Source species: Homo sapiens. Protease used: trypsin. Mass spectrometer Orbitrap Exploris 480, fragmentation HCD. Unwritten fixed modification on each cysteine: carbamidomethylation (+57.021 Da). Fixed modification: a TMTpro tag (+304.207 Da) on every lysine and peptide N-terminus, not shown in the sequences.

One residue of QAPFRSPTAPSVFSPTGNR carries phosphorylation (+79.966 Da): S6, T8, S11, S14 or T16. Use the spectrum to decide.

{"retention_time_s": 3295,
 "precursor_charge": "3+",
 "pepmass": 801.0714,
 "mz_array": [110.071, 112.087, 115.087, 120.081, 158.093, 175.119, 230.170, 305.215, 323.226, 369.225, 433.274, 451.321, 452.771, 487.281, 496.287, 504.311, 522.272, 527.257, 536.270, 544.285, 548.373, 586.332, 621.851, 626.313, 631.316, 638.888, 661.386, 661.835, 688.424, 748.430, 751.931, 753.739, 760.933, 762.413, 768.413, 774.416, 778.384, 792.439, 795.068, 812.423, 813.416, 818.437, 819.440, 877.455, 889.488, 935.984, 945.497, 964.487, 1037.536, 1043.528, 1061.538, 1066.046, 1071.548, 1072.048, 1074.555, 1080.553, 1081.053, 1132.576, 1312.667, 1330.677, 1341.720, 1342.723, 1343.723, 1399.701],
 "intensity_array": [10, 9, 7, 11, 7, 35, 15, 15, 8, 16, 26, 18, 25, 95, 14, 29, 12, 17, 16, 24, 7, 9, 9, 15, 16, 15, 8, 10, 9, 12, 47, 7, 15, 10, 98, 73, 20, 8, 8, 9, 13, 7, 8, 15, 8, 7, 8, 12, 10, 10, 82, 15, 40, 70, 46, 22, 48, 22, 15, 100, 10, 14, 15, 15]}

The residue carrying it is S6: QAPFRS(ph)PTAPSVFSPTGNR. The site that agrees with b6^2+ at 536.270 and y13 at 1330.677 is S6 and not T8. The evidence from y10 at 1061.538, y11 at 1132.576 and y13 at 1330.677 fits S6 and not S11. For y10 at 1061.538, y11 at 1132.576 and y13 at 1330.677, S6 gives a match and placement on S14 gives none.

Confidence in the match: 99%
Ion assignments:
112.087,R-17 immonium
120.081,F immonium
158.093,y1-17
175.119,y1
305.215,tag ion
433.274,b1
452.771,b5^2+
487.281,b2-17
504.311,b2
522.272,y10-18^2+
527.257,y5-17
536.270,b6^2+
544.285,y5
586.332,b8-98^2+
621.851,b9-98^2+
626.313,b8-18^2+
631.316,y6
661.835,b9-18^2+
748.430,b4
768.413,p-98^3+
778.384,y7
795.068,p-18^3+
812.423,b12^2+
877.455,y8
935.984,y18-98^2+
964.487,y9
1043.528,y10-18
1061.538,y10
1132.576,y11
1312.667,y13-18
1330.677,y13
1399.701,y14-98